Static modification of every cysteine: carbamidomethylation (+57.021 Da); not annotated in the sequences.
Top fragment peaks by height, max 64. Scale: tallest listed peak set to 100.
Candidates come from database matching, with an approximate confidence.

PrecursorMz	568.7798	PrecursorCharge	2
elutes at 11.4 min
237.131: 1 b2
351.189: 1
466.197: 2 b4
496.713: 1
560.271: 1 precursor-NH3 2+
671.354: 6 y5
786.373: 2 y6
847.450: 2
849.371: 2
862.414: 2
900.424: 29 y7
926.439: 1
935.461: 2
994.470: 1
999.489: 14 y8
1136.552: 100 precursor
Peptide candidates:
1. HVNDYGYLR (prob. 99%)
Modified residues: none; Molecular formula: C51H73N15O15; Theoretical neutral mass: 1135.5411 Da; Error: +3.5 ppm; Matched intensity: 93%; Observed mass: 1135.545 Da; Residues whose order the peaks leave open: Y5-R9

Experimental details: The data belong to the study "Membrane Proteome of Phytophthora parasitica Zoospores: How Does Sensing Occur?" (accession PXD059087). This sample is of Phytophthora nicotianae origin. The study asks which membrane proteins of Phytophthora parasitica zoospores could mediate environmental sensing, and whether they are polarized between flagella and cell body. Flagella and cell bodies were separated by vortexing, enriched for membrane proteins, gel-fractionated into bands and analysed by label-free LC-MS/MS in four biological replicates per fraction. The sample: material: zoospore flagella membrane fraction; time: zoospore stage; medium: V8 liquid medium, then 2% water agar for 7 days, zoospores released in water; extract: membrane-enriched (Mem-PER), SDS-PAGE gel band in-gel tryptic digest. Protein cleavage by trypsin. Instrument = timsTOF Pro.